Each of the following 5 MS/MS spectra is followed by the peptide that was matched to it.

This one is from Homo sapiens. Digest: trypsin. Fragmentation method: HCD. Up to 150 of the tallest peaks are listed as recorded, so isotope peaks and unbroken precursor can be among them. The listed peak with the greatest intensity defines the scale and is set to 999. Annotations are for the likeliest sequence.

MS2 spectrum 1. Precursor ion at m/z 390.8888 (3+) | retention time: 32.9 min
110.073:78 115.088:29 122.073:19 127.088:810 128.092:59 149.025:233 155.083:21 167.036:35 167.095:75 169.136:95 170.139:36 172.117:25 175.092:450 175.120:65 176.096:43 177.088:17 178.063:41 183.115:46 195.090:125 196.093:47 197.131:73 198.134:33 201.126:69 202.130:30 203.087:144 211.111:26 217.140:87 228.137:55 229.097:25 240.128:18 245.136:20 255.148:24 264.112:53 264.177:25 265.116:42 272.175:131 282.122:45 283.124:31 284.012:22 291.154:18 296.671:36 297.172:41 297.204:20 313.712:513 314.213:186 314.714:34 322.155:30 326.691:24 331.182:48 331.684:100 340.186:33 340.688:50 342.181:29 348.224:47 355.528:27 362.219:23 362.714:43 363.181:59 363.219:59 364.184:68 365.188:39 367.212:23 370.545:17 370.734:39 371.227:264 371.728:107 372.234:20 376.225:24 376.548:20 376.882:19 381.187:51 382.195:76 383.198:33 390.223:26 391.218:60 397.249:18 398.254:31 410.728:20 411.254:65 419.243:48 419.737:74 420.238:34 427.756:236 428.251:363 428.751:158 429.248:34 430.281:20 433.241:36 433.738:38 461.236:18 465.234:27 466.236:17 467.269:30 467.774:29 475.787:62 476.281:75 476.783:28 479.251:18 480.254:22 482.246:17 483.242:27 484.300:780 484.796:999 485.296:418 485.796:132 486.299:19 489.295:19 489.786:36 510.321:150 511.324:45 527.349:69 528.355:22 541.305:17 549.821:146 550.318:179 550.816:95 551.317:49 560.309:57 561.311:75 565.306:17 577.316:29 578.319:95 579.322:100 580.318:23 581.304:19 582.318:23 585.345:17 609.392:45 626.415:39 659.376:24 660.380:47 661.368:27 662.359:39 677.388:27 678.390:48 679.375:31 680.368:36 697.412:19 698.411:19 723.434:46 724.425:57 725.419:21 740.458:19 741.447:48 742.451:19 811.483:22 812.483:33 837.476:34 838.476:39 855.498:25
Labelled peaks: 484.796 [y(8)++]; 313.712 [y(5)++]; 175.092 [a(2)]; 485.296 [y(8)++ M+1]; 428.251 [y(7)++]; 371.227 [y(6)++]; 314.213 [y(5)++ M+1]; 550.318 [y(9)++]; 428.751 [y(7)++ M+1]; 510.321 [y(4)-NH3]; 203.087 [b(2)]; 485.796 [y(8)++ M+2]; 272.175 [y(2)]; 371.728 [y(6)++ M+1]; 550.816 [y(9)++ M+1]; 476.281 [y(8)-NH3++]; 419.737 [y(7)-NH3++]; 527.349 [y(4)]; 175.120 [y(1)]; 411.254 [y(3)-NH3]; 724.425 [y(6)-NH3]; 551.317 [y(9)++ M+2]; 741.447 [y(6)]; 511.324 [y(4)-NH3 M+1]; 609.392 [y(5)-NH3]; 176.096 [a(2) M+1]; 362.714 [y(6)-NH3++]; 626.415 [y(5)]; 420.238 [y(7)-NH3++ M+1]; 314.714 [y(5)++ M+2]; 476.783 [y(8)-NH3++ M+1]; 264.177 [y(4)++]; 855.498 [y(7)]; 255.148 [y(2)-NH3]; 367.212 [y(9)+++]; 528.355 [y(4) M+1]; 486.299 [y(8)++ M+3]; 742.451 [y(6) M+1]
Assignment: AMLNN[+0.9840]VVRPR (confident, 98%)
Formula: C49H87N17O14S
Cleavages seen: 8 of 9

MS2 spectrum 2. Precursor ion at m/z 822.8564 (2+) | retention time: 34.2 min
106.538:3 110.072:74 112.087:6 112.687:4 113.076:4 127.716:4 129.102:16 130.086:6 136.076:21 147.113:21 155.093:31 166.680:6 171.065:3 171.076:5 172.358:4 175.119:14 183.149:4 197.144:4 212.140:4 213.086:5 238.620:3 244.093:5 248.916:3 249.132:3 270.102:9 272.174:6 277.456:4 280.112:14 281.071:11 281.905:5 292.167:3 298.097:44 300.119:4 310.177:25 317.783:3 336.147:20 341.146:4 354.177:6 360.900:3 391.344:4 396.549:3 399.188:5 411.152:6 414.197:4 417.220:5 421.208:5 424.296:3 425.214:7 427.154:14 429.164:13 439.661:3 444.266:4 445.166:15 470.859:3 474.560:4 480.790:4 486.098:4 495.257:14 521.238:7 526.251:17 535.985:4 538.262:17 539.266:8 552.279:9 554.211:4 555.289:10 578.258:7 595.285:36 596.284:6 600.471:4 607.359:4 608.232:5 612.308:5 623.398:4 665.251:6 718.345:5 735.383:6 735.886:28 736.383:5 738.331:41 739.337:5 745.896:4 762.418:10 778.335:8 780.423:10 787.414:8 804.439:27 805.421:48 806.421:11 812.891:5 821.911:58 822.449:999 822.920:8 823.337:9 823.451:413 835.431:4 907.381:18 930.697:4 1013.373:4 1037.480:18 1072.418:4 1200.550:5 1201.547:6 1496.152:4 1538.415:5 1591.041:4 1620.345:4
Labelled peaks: 110.072 [imm. H]; 298.097 [b(2)]; 738.331 [y(6)]; 310.177 [y(2)]; 147.113 [y(1)]; 136.076 [imm. Y]; 1037.480 [y(9)]; 907.381 [b(7)]; 526.251 [y(4)]; 129.102 [y(1)-H2O]; 445.166 [b(3)]; 427.154 [b(3)-H2O]; 429.164 [internal-Q[+0.9840]PDS]; 270.102 [a(2)]; 778.335 [b(6)]; 1201.547 [y(10) M+1]; 665.251 [b(5)]; 130.086 [y(1)-NH3]; 1200.550 [y(10)]; 739.337 [y(6) M+1]; 608.232 [b(4)]; 421.208 [y(3)-H2O]; 300.119 [internal-PDS]; 292.167 [y(2)-H2O]
Assignment: HC[+57.0215]FYGLQ[+0.9840]PDSEYK (confident, 99%)
Formula: C74H101N17O24S
Cleavages seen: 9 of 12

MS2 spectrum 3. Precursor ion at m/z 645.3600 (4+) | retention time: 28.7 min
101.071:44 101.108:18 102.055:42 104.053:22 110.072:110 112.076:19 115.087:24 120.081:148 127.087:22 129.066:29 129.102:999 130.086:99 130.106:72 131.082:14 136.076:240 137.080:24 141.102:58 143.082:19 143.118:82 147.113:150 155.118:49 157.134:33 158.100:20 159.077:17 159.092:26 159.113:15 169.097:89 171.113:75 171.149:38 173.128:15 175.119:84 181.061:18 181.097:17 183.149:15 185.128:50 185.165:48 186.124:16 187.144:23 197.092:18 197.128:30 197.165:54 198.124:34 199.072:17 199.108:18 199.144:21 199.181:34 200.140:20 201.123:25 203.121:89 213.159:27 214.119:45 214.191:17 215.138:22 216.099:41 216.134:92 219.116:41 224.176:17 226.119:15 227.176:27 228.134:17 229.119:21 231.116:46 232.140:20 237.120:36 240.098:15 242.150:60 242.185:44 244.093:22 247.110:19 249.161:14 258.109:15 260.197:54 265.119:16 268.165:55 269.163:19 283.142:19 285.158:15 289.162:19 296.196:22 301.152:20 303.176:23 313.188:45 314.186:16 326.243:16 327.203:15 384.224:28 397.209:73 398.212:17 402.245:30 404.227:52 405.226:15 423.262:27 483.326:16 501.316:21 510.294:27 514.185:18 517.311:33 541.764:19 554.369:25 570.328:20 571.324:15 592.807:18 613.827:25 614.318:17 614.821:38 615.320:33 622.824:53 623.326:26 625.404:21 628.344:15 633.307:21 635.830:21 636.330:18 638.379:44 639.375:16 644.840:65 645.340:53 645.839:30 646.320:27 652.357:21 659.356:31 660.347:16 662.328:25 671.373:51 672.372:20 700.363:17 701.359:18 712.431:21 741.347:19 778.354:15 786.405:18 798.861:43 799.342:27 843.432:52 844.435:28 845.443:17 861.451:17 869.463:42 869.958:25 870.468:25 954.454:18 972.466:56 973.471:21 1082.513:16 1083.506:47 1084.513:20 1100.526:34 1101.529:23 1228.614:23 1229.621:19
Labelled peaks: 129.102 [y(1)-H2O]; 136.076 [imm. Y]; 147.113 [y(1)]; 120.081 [imm. F]; 130.086 [y(1)-NH3]; 397.209 [internal-PAVE]; 130.106 [y(1)-H2O M+1]; 242.150 [internal-AVA]; 972.466 [y(8)]; 268.165 [internal-PAV]; 260.197 [y(2)]; 843.432 [y(7)]; 671.373 [y(5)]; 1083.506 [y(9)-NH3]; 214.119 [internal-AAA]; 313.188 [internal-SKP]; 101.071 [imm. Q]; 242.185 [b(2)]; 102.055 [imm. E]; 869.463 [y(15)++]; 614.821 [y(10)++]; 1100.526 [y(9)]; 615.320 [y(10)++ M+1]; 844.435 [y(7) M+1]; 384.224 [internal-ASKP]; 423.262 [y(3)]; 510.294 [internal-PAVEI]; 554.369 [b(6)]; 869.958 [y(15)++ M+1]; 137.080 [imm. Y M+1]; 1101.529 [y(9) M+1]; 1228.614 [y(10)]; 296.196 [b(3)-NH3]; 625.404 [b(7)]; 712.431 [b(8)]; 973.471 [y(8) M+1]; 301.152 [internal-AAAS]; 1084.513 [y(9)-NH3 M+1]; 570.328 [y(4)]; 672.372 [y(5) M+1]; 1229.621 [y(10) M+1]; 541.764 [y(9)-H2O++]; 101.108 [a(1)]; 954.454 [y(8)-H2O]; 786.405 [y(6)]; 224.176 [b(2)-H2O]; 845.443 [y(7) M+2]; 214.191 [a(2)]; 398.212 [internal-PAVE M+1]; 1082.513 [y(9)-H2O]; 483.326 [b(5)]
Assignment: KIAVAAASKPAVEIKQEGDTFYIK via the M+1 peak (fairly confident, 90%)
Formula: C118H193N29O35
Cleavages seen: 16 of 23

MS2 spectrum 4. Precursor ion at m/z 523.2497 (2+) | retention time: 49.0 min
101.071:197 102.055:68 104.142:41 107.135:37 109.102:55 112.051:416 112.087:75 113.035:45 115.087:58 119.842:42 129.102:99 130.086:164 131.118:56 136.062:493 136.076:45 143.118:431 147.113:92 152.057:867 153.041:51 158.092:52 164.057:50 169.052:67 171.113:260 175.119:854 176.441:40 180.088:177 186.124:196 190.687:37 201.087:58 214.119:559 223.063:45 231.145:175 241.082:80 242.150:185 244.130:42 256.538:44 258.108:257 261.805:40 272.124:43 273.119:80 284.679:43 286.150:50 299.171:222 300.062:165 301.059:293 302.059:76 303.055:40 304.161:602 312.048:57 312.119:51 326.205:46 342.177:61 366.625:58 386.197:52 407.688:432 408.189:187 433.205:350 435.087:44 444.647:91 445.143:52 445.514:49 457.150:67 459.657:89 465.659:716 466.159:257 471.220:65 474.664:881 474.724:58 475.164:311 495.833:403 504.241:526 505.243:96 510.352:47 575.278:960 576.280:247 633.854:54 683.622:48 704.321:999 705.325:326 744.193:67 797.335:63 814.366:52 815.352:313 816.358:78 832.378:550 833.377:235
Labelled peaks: 704.321 [y(6)]; 575.278 [y(5)]; 175.119 [y(1)]; 304.161 [y(2)]; 214.119 [b(2)]; 832.378 [y(7)]; 504.241 [y(4)]; 407.688 [y(7)-H2O++]; 433.205 [y(3)]; 705.325 [y(6) M+1]; 815.352 [y(7)-NH3]; 258.108 [internal-QE]; 576.280 [y(5) M+1]; 833.377 [y(7) M+1]; 101.071 [imm. Q]; 186.124 [a(2)]; 408.189 [y(7)-H2O++ M+1]; 242.150 [internal-LQ]; 505.243 [y(4) M+1]; 816.358 [y(7)-NH3 M+1]; 112.087 [imm. R-NH3]; 102.055 [imm. E]; 471.220 [b(4)]; 342.177 [b(3)]; 201.087 [internal-EA]; 814.366 [y(7)-H2O]; 158.092 [y(1)-NH3]; 286.150 [y(2)-H2O]; 272.124 [internal-EAA]
Assignment: [+43.0058]-GLQEAAEER (confident, 99%)
Formula: C41H68N14O18
Cleavages seen: 7 of 8

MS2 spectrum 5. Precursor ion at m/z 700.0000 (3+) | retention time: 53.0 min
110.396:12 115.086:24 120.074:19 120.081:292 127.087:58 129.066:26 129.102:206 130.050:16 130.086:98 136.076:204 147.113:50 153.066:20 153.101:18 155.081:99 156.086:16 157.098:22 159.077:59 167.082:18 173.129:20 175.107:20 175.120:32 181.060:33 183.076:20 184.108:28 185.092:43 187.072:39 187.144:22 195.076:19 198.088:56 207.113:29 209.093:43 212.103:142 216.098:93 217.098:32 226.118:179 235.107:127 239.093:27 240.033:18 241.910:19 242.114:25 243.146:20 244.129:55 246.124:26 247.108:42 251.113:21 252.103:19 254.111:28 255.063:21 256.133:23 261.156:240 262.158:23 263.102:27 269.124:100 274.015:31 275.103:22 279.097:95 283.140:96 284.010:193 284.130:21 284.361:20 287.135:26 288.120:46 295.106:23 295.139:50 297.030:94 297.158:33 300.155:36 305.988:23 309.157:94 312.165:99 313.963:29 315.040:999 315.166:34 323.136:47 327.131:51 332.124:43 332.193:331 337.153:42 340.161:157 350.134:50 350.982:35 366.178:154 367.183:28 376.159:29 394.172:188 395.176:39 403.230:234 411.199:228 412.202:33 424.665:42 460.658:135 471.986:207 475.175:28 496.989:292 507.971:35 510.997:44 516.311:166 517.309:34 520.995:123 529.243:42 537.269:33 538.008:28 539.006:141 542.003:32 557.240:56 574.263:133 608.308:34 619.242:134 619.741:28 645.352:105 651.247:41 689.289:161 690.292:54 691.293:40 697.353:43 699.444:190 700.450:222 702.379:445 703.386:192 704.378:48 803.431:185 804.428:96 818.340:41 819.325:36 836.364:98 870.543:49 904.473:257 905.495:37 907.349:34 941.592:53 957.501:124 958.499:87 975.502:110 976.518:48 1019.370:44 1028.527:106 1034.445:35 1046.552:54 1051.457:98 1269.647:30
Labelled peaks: 702.379 [y(7)]; 332.193 [y(3)]; 120.081 [imm. F]; 904.473 [y(9)]; 261.156 [y(2)]; 403.230 [y(4)]; 411.199 [b(5)]; 129.102 [y(1)-H2O]; 136.076 [imm. Y]; 703.386 [y(7) M+1]; 394.172 [b(5)-NH3]; 803.431 [y(8)]; 516.311 [y(5)]; 689.289 [b(7)]; 340.161 [b(4)]; 212.103 [internal-PN]; 574.263 [b(6)]; 235.107 [internal-AY]; 957.501 [y(10)-H2O]; 975.502 [y(10)]; 1028.527 [y(11)-H2O]; 645.352 [y(6)]; 269.124 [b(3)]; 155.081 [b(2)]; 312.165 [a(4)]; 130.086 [y(1)-NH3]; 1051.457 [b(10)]; 836.364 [b(8)]; 283.140 [internal-PNA]; 804.428 [y(8) M+1]; 279.097 [internal-YD]; 216.098 [internal-SQ]; 958.499 [y(10)-H2O M+1]; 159.077 [internal-TG]; 127.087 [a(2)]; 557.240 [b(6)-NH3]; 198.088 [internal-SQ-H2O]; 244.129 [y(2)-NH3]; 1046.552 [y(11)]; 690.292 [b(7) M+1]; 147.113 [y(1)]; 350.134 [internal-AYD]; 323.136 [b(4)-NH3]; 288.120 [internal-TGE]; 818.340 [b(8)-H2O]; 691.293 [b(7) M+2]; 187.072 [internal-GE]; 395.176 [b(5)-NH3 M+1]; 819.325 [b(8)-NH3]; 300.155 [internal-GEL]; 315.166 [y(3)-NH3]; 412.202 [b(5) M+1]; 207.113 [internal-AY-CO]; 184.108 [internal-PN-CO]; 263.102 [internal-DF]; 287.135 [internal-SQA]; 262.158 [y(2) M+1]; 251.113 [b(3)-H2O]; 243.146 [y(2)-H2O]; 156.086 [b(2) M+1]
Assignment: GPNAAYDFSQAATTGELAANK via the M+1 peak (fairly confident, 90%)
Formula: C90H137N25O33
Cleavages seen: 18 of 20